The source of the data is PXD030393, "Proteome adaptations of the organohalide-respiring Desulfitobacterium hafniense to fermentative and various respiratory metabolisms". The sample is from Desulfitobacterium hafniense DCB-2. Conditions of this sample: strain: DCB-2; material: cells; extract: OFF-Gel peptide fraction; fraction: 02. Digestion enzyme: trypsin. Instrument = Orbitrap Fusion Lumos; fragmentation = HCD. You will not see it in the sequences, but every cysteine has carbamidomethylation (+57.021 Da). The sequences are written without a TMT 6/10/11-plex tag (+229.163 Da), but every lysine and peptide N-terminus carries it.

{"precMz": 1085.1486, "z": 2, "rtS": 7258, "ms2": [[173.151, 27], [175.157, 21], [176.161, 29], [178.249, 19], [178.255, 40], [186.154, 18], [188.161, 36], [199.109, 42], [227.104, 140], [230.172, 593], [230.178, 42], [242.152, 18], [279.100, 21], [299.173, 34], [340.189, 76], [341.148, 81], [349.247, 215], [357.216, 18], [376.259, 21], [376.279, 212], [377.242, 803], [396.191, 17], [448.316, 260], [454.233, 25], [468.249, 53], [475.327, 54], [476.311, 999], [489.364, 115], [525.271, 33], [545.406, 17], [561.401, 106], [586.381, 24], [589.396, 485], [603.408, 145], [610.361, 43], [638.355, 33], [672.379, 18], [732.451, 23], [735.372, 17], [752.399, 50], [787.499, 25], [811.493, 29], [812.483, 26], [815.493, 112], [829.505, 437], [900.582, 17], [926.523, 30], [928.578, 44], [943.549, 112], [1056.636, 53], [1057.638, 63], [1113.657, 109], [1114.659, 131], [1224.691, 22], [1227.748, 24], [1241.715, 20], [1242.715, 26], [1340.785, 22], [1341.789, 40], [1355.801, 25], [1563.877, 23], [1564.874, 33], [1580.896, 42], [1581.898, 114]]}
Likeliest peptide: FVIPELQGLNPENLK
Estimated confidence: 0.99
Mods: only the fixed ones; Calculated mass: 2168.2611 Da; Cleavages seen: 13 of 14; Observed mass: 2168.283 Da; Order taken from the database: P4-E5
Ions assigned: 476.311: b2, 377.242: b1, 230.172: cleaved tag, 589.396: b3, 829.505: y5, 448.316: a2, 349.247: a1, 376.279: y1, 603.408: y3, 227.104: int(PE), 1114.659: b8 13C, 489.364: y2, 943.549: y6, 815.493: b5, 1113.657: b8, 561.401: a3, 341.148: int(NPE), 340.189: int(IPE), 1057.638: b7 13C, 468.249: int(PELQ), 1056.636: b7, 928.578: b6, 1580.896: y12, 199.109: int(PE-CO), 299.173: int(LQG), 525.271: int(PELQG), 638.355: int(PELQGL), 1564.874: y12-NH3 13C, 926.523: y6-NH3, 811.493: y5-H2O, 812.483: y5-NH3, 1242.715: y9 13C, 787.499: a5, 454.233: int(LNPE), 586.381: y3-NH3, 732.451: y4, 1563.877: y12-NH3, 1340.785: b10, 1224.691: y9-NH3, 1241.715: y9, 242.152: int(LQ), 900.582: a6